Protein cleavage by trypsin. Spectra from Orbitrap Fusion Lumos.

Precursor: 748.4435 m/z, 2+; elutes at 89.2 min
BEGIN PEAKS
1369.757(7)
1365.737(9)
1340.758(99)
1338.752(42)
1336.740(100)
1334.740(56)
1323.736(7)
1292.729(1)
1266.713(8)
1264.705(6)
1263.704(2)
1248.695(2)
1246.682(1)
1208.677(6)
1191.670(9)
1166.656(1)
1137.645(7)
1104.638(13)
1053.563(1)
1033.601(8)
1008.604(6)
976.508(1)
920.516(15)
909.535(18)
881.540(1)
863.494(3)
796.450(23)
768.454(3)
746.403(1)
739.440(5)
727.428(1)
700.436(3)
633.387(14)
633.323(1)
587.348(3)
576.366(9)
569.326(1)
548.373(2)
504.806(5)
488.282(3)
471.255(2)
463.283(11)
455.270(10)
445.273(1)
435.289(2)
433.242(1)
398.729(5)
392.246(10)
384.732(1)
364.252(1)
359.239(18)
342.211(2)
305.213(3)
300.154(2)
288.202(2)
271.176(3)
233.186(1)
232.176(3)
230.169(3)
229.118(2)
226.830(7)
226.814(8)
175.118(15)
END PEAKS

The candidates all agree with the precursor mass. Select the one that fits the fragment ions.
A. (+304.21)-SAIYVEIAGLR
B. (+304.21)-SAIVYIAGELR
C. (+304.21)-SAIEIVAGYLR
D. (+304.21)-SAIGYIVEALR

Result: D, (+304.21)-SAIGYIVEALR.

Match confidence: 99%
Fragment assignments: y1+ = 175.118; y2+ = 288.202; y3+ = 359.239; y4+ = 488.282; y5+ = 587.348; y6+ = 700.436; y7+ = 863.494; y8+ = 920.516; y9+ = 1033.601; y10+ = 1104.638; b1+ = 392.246; b2+ = 463.283; b3+ = 576.366; b4+ = 633.387; b5+ = 796.450; b6+ = 909.535; b7+ = 1008.604; b8+ = 1137.645; b9+ = 1208.677; y2-NH3+ = 271.176; y3-NH3+ = 342.211; y4-NH3+ = 471.255; b2-H2O+ = 445.273; a1+ = 364.252; a2+ = 435.289; a3+ = 548.373; a5+ = 768.454; a6+ = 881.540; parent-H2O++ = 739.440; internal VEA = 300.154; internal GYIV = 433.242; whole tag = 305.213